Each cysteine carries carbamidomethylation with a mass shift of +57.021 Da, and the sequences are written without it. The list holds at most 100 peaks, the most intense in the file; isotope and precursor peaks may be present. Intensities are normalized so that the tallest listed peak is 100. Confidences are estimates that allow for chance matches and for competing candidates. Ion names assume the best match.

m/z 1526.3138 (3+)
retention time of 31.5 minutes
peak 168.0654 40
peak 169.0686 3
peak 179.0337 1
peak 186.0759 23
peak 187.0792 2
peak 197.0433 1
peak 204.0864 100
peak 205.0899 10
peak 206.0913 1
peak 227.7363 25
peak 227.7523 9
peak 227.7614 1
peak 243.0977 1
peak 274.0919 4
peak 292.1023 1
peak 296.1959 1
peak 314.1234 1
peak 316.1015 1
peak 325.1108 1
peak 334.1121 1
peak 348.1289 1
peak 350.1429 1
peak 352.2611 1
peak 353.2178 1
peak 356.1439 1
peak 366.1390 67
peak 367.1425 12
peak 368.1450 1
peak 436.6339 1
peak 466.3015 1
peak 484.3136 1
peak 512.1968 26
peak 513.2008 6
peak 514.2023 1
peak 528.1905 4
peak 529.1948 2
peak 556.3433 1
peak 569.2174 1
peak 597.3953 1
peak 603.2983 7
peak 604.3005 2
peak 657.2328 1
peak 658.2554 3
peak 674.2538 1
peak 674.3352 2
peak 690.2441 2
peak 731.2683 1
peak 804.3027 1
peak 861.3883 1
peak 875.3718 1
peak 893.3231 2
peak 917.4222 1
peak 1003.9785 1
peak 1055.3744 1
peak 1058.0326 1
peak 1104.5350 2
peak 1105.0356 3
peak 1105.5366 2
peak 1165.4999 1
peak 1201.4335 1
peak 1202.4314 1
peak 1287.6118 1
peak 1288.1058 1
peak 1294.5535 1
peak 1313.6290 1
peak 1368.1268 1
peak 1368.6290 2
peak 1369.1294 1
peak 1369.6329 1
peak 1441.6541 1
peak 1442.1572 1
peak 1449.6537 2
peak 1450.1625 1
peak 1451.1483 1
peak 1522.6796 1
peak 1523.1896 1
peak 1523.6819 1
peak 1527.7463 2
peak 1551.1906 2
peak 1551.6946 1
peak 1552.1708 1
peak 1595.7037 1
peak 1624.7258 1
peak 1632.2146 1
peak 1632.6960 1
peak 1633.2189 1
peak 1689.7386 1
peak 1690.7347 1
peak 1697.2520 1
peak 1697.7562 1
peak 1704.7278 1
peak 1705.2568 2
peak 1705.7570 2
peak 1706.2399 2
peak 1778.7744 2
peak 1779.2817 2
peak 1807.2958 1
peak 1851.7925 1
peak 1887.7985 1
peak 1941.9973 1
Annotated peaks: no ion series assigned
Best candidate: not identified
Observed mass: 4575.920 Da

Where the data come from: Digestion of the proteins employed trypsin. Fragmentation method: HCD.